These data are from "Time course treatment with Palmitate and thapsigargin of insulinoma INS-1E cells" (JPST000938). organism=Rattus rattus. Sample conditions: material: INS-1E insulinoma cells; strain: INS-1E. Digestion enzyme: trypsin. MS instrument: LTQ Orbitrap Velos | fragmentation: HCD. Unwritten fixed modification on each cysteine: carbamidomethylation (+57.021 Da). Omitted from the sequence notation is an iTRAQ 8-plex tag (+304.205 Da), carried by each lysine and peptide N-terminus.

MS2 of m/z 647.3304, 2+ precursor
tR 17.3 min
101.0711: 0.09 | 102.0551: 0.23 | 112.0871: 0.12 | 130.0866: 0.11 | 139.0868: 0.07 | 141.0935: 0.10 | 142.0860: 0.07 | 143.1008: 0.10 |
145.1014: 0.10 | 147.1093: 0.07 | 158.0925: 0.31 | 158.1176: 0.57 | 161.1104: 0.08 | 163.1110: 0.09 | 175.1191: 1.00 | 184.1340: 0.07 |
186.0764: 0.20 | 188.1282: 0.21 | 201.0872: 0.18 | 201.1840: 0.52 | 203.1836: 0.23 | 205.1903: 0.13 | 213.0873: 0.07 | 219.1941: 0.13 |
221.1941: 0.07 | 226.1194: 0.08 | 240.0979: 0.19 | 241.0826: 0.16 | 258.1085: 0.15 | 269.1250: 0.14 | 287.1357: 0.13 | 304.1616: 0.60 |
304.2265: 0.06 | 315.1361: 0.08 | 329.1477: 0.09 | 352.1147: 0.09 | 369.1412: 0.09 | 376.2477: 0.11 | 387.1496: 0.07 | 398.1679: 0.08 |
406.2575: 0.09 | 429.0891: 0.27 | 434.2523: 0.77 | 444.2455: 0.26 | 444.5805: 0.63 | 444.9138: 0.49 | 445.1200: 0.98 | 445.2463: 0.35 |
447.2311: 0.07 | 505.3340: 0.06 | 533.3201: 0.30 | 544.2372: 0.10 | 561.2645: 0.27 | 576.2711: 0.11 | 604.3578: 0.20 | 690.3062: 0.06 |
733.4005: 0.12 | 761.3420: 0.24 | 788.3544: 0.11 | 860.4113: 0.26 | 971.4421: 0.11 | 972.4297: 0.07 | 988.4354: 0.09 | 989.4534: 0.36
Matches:
#1 EVAEQEER (near certain, 99%)
PTMs: only the fixed ones | Theoretical neutral mass: 1292.6515 Da | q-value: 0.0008 | From protein: Epsin-2 (Epn2, Q9Z1Z3) | Precursor neutral mass: 1292.646 Da | Order not fixed by the main ion series: Q5-E6
Ions assigned: 175.1191 = y1 | 434.2523 = b1 | 304.1616 = y2 | 158.0925 = y1-NH3 | 533.3201 = b2 | 561.2645 = y4 | 860.4113 = y7 | 761.3420 = y6 | 102.0551 = imm. E | 604.3578 = b3 | 287.1357 = y2-NH3 | 112.0871 = imm. R-NH3 | 733.4005 = b4 | 544.2372 = y4-NH3 | 101.0711 = imm. Q | 329.1477 = internal AEQ | 406.2575 = a1 | 369.1412 = internal EQE-H2O | 387.1496 = internal EQE | 505.3340 = a2 | 690.3062 = y5